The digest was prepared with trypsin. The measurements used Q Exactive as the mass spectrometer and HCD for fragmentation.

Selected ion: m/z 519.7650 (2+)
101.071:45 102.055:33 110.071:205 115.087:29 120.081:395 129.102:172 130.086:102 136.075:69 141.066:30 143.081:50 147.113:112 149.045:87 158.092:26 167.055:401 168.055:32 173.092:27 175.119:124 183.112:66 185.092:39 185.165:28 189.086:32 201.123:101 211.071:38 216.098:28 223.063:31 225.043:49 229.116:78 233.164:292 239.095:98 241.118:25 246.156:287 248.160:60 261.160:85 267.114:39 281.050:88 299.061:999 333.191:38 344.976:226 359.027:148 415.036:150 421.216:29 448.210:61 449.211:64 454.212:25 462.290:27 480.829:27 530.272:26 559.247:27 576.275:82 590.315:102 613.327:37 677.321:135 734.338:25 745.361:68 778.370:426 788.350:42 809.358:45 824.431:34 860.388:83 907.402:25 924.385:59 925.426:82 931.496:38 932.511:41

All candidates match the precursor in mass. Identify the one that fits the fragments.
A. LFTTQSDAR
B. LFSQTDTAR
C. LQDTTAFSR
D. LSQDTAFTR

A fits best. Matched ions (b and y): 7 for A, 5 for B, 2 for C and 3 for D.

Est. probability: 0.99
Matched peaks: imm. Q = 101.071 | imm. F = 120.081 | y1-NH3+ = 158.092 | y1+ = 175.119 | y4-NH3++ = 216.098 | a2+ = 233.164 | y2+ = 246.156 | b2+ = 261.160 | y4+ = 448.210 | y8-H2O++ = 454.212 | y5-NH3+ = 559.247 | y5+ = 576.275 | y6+ = 677.321 | y7+ = 778.370